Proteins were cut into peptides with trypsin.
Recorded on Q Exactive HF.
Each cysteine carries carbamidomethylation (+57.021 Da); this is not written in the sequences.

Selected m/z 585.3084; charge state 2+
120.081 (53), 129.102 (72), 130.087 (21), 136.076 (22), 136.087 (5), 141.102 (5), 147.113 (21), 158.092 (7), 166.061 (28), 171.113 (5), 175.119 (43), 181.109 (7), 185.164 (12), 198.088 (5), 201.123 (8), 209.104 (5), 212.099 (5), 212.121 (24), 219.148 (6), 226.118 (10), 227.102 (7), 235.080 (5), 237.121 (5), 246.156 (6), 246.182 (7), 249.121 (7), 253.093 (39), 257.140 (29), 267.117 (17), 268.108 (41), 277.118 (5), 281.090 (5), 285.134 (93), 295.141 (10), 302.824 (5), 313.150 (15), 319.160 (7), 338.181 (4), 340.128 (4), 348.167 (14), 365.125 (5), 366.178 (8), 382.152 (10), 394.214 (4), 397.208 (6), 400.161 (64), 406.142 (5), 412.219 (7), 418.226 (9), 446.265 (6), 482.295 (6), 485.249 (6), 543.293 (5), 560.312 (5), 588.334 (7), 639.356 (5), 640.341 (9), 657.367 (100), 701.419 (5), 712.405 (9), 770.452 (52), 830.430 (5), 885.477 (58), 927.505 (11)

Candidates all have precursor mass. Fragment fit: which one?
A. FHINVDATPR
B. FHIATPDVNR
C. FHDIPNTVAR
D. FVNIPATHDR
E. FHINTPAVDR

The answer is C. Matched fragment ions of the b and y series: 3 for A, 3 for B, 8 for C, 1 for D and 3 for E.

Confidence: 0.99
Fragment annotation:
y1: 175.119
y2: 246.156
y5: 560.312
y6: 657.367
y7: 770.452
y8: 885.477
b2: 285.134
b3: 400.161
y1-NH3: 158.092
y5-NH3: 543.293
y6-H2O: 639.356
y6-NH3: 640.341
b3-H2O: 382.152
a2: 257.140
int VA: 171.113
int TV: 201.123
int HD: 253.093
int PNT-H2O: 295.141
int PNT: 313.150
int HDI: 366.178
int PNTV: 412.219
immonium F: 120.081
Further peaks fit a co-eluting peptide: KNPELGIVGDK, charge 2, m/z 585.33; its peaks: y1 147.113, y3 319.160, y4 418.226, y6 588.334, y7 701.419